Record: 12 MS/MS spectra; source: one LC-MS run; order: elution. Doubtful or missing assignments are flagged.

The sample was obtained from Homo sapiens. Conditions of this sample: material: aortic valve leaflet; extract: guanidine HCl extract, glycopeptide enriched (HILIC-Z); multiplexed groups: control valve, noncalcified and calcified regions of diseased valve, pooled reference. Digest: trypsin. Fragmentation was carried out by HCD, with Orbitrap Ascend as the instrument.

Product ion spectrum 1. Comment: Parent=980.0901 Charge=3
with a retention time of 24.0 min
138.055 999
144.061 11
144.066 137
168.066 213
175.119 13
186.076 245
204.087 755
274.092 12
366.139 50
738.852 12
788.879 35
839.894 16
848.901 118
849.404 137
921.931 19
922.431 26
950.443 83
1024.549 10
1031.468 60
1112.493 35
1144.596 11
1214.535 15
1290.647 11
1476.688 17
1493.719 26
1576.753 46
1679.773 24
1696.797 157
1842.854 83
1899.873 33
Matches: unassigned

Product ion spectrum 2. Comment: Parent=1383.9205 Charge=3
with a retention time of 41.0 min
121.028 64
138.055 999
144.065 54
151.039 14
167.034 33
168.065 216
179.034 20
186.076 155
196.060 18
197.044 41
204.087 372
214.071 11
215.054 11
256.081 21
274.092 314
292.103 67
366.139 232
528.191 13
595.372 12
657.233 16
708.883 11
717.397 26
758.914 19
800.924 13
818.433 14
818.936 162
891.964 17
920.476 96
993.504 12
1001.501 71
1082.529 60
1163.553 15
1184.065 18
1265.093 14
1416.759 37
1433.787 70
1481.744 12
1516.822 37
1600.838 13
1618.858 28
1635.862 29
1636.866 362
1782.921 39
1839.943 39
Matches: none found

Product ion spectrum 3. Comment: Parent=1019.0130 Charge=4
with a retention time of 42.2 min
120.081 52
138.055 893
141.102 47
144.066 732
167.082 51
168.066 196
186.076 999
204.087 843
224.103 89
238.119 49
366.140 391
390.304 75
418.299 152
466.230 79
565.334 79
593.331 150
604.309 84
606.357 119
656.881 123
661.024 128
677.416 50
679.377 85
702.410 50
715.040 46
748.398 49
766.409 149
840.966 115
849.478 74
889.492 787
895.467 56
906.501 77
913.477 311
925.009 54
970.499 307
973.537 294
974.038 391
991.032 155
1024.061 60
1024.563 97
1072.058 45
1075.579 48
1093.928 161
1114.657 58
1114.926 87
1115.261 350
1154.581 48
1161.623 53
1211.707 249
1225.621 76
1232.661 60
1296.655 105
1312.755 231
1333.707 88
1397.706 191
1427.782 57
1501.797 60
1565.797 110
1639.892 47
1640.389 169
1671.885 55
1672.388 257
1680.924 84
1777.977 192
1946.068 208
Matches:
1) (tmtpro)-IM(ox)NSFGPSAATPAPPGVDTPPPSRPEK(tmtpro) plus O-linked sugar of composition HexNAc2Hex2 (+730.264 Da), site not determined (90%)
Ions assigned:
mz,ion
120.081,F immonium
138.055,HexNAc fragment oxonium
144.066,HexNAc fragment oxonium
168.066,HexNAc-2H2O oxonium
186.076,HexNAc-H2O oxonium
204.087,HexNAc oxonium
366.140,HexHexNAc oxonium
390.304,a1
418.299,b1
466.230,int PPGVD
565.334,b2
593.331,y14³⁺
606.357,y8²⁺
656.881,y9²⁺
677.416,y3
679.377,b3
702.410,b4-CH4SO
748.398,b4-H2O
766.409,b4
840.966,y13²⁺
849.478,b5-CH4SO
889.492,y14²⁺
895.467,b5-H2O
906.501,b6-CH4SO
913.477,b5
925.009,y15²⁺
970.499,b6
973.537,y16²⁺
974.038,y16²⁺ iso1
1024.061,y17²⁺
1024.563,y17²⁺ iso1
1114.657,y7
1114.926,Y0³⁺
1154.581,b8
1161.623,b9-CH4SO
1211.707,y8
1225.621,b9
1232.661,b10-CH4SO
1296.655,b10
1312.755,y9
1333.707,b11-CH4SO
1397.706,b11
1427.782,y10
1501.797,b13-CH4SO
1565.797,b13
1671.885,Y0²⁺
1680.924,y13
1777.977,y14
1946.068,y16

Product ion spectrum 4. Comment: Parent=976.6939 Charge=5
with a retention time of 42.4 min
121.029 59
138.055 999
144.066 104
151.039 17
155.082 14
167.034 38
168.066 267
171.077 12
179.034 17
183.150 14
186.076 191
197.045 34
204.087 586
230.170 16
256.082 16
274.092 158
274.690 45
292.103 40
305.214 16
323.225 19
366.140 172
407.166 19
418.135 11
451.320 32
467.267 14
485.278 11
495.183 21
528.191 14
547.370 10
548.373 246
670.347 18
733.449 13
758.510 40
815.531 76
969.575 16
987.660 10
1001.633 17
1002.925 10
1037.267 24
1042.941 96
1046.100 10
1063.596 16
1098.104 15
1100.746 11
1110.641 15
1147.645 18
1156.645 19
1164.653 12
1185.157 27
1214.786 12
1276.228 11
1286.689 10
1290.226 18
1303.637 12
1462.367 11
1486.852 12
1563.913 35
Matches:
1) (tmtpro)-K(tmtpro)LHINHNN(HexNAc5Hex4NeuAc1)LTESVGPLPK(tmtpro) picked at isotope +1 (90%)
Ions assigned:
mz,ion
138.055,HexNAc fragment oxonium
144.066,HexNAc fragment oxonium
155.082,int GP
168.066,HexNAc-2H2O oxonium
186.076,HexNAc-H2O oxonium
204.087,HexNAc oxonium
274.092,NeuAc-H2O oxonium
274.690,y2²⁺
292.103,NeuAc oxonium
305.214,tag ion
366.140,HexHexNAc oxonium
451.320,y1
528.191,Hex2HexNAc oxonium
548.373,y2
733.449,b7²⁺
758.510,y4
815.531,y5
987.660,b3
1001.633,y7
1042.941,Y1³⁺
1046.100,b13-H2O²⁺
1100.746,b4
1110.641,Y2³⁺
1164.653,Y3³⁺
1214.786,b5
1462.367,Y0²⁺
1563.913,Y1²⁺

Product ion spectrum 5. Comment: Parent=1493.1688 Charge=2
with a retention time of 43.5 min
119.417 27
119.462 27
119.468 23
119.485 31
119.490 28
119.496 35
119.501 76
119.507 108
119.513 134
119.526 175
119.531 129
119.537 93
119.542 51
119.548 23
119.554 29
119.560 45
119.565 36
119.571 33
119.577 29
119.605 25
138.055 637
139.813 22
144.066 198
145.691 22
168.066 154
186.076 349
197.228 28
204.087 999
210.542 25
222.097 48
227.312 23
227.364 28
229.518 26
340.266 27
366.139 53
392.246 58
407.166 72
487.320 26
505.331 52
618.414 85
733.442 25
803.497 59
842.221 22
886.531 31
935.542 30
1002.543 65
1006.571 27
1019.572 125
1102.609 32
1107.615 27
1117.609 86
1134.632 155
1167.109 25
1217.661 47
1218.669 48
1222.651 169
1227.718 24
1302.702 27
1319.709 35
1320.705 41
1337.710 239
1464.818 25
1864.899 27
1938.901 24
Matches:
1) (tmtpro)-SIINATDP plus an N-glycan near 1851 Da; its composition is open (90%)
Ions assigned:
mz,ion
138.055,HexNAc fragment oxonium
144.066,HexNAc fragment oxonium
168.066,HexNAc-2H2O oxonium
186.076,HexNAc-H2O oxonium
204.087,HexNAc oxonium
366.139,HexHexNAc oxonium
392.246,b1
487.320,b2-H2O
505.331,b2
618.414,b3
803.497,b5
886.531,b6-H2O
1002.543,b7-NH3
1019.572,b7
1134.632,Y0
1337.710,Y1
1864.899,Y4

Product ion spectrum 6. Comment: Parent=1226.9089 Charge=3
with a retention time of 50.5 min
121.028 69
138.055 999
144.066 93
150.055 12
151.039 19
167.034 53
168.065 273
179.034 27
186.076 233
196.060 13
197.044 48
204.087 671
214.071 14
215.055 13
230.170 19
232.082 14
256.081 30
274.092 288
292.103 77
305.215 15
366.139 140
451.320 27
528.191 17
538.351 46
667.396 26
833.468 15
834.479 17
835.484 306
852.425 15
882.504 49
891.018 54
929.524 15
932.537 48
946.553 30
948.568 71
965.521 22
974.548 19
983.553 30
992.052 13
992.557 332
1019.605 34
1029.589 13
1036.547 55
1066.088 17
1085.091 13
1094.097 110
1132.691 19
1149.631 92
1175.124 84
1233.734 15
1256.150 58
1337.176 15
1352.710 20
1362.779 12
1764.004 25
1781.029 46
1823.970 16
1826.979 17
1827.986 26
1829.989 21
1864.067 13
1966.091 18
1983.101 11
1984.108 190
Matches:
1) (tmtpro)-N(HexNAc4Hex4Fuc1NeuAc1)ETLALPAESK(tmtpro) (90%)
Ions assigned:
mz,ion
138.055,HexNAc fragment oxonium
144.066,HexNAc fragment oxonium
168.065,HexNAc-2H2O oxonium
186.076,HexNAc-H2O oxonium
204.087,HexNAc oxonium
274.092,NeuAc-H2O oxonium
292.103,NeuAc oxonium
305.215,tag ion
366.139,HexHexNAc oxonium
451.320,y1
528.191,Hex2HexNAc oxonium
538.351,y2
667.396,y3
833.468,b5
835.484,y5
891.018,Y0²⁺
929.524,b6-NH3
946.553,b6
948.568,y6
992.557,Y1²⁺
1019.605,y7
1094.097,Y2²⁺
1132.691,y8
1175.124,Y3²⁺
1233.734,y9
1256.150,Y4²⁺
1337.176,Y5²⁺
1362.779,y10
1781.029,Y0
1984.108,Y1

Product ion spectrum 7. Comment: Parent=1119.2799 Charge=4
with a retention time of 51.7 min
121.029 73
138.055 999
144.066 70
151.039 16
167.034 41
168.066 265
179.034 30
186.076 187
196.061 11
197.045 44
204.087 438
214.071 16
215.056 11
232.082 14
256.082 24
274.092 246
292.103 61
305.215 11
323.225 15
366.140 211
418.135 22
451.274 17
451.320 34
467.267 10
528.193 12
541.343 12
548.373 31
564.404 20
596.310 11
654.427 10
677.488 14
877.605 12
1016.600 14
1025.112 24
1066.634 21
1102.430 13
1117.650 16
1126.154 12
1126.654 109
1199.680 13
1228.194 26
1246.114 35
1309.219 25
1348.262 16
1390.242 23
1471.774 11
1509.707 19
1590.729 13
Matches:
1) (tmtpro)-VHIN(HexNAc5Hex6Fuc1NeuAc1)TTSDSILLK(tmtpro) (90%)
Ions assigned:
mz,ion
138.055,HexNAc fragment oxonium
144.066,HexNAc fragment oxonium
168.066,HexNAc-2H2O oxonium
186.076,HexNAc-H2O oxonium
204.087,HexNAc oxonium
274.092,NeuAc-H2O oxonium
292.103,NeuAc oxonium
305.215,tag ion
366.140,HexHexNAc oxonium
451.320,y1
528.193,Hex2HexNAc oxonium
541.343,b2
564.404,y2
654.427,b3
677.488,y3
877.605,y5
1025.112,Y0²⁺
1126.654,Y1²⁺
1199.680,Y1+Fuc²⁺
1228.194,Y2²⁺
1309.219,Y3²⁺
1390.242,Y4²⁺

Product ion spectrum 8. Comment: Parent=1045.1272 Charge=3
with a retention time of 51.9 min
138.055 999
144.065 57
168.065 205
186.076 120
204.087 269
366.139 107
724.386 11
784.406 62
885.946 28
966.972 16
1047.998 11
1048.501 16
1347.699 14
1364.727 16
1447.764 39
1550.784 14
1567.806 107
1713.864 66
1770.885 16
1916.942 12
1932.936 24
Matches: no reliable match

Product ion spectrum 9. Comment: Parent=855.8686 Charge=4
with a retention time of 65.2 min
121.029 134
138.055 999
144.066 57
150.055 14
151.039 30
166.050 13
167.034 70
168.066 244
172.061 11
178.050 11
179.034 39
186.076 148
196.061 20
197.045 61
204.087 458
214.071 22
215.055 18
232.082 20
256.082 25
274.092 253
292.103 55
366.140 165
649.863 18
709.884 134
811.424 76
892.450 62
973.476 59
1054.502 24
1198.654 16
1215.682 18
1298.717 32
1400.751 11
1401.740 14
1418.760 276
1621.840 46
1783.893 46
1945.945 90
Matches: none found

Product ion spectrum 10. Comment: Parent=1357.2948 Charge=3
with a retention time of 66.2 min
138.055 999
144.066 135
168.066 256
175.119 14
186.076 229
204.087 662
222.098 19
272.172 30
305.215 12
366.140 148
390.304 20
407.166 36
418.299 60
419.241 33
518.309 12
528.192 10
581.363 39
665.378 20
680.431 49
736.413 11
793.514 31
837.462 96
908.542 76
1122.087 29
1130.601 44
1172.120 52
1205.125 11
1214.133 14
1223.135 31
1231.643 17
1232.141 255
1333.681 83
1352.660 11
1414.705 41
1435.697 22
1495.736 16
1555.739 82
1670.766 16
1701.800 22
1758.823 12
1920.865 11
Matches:
1) (tmtpro)-IYVLDGTQNDTAFVFPR plus an N-glycan near 1810 Da; its composition is open (90%)
Ions assigned:
mz,ion
138.055,HexNAc fragment oxonium
144.066,HexNAc fragment oxonium
168.066,HexNAc-2H2O oxonium
175.119,y1
186.076,HexNAc-H2O oxonium
204.087,HexNAc oxonium
272.172,y2
305.215,tag ion
366.140,HexHexNAc oxonium
390.304,a1
418.299,b1
419.241,y3
518.309,y4
528.192,Hex2HexNAc oxonium
581.363,b2
665.378,y5
680.431,b3
736.413,y6
793.514,b4
837.462,y7
908.542,b5
1130.601,Y0²⁺
1232.141,Y1²⁺
1333.681,Y2²⁺
1352.660,y12
1414.705,Y3²⁺
1495.736,Y4²⁺

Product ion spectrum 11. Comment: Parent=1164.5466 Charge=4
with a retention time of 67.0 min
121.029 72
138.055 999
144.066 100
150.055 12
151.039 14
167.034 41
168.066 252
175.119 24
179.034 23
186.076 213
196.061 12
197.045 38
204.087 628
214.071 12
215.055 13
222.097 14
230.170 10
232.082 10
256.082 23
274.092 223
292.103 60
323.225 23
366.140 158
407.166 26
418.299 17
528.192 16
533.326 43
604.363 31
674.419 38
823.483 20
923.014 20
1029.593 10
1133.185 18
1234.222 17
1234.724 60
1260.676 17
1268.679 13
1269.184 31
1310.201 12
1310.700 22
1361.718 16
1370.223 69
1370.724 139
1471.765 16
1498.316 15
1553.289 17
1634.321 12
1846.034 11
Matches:
1) (tmtpro)-LDAPTNLQFVNETDSTVLVR with an N-glycan of about 2118 Da, composition not settled, taking the precursor as the M+1 isotope peak (90%)
Ions assigned:
mz,ion
138.055,HexNAc fragment oxonium
144.066,HexNAc fragment oxonium
168.066,HexNAc-2H2O oxonium
175.119,y1
186.076,HexNAc-H2O oxonium
204.087,HexNAc oxonium
366.140,HexHexNAc oxonium
418.299,b1
528.192,Hex2HexNAc oxonium
533.326,b2
604.363,b3
674.419,y6
1029.593,b7
1268.679,Y0²⁺
1269.184,Y0²⁺ iso1
1361.718,y12-H2O
1370.223,Y1²⁺
1370.724,Y1²⁺ iso1
1471.765,Y2²⁺

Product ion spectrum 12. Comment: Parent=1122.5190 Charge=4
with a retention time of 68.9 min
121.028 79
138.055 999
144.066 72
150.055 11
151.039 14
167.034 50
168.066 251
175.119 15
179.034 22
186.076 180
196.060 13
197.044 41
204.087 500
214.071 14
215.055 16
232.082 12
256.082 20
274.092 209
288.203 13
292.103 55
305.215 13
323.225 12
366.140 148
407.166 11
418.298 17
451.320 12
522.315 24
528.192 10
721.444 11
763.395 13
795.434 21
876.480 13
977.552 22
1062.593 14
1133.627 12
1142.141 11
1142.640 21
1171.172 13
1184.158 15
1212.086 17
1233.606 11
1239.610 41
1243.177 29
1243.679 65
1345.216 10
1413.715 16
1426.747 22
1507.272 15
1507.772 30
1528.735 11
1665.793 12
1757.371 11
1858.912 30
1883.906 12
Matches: not identified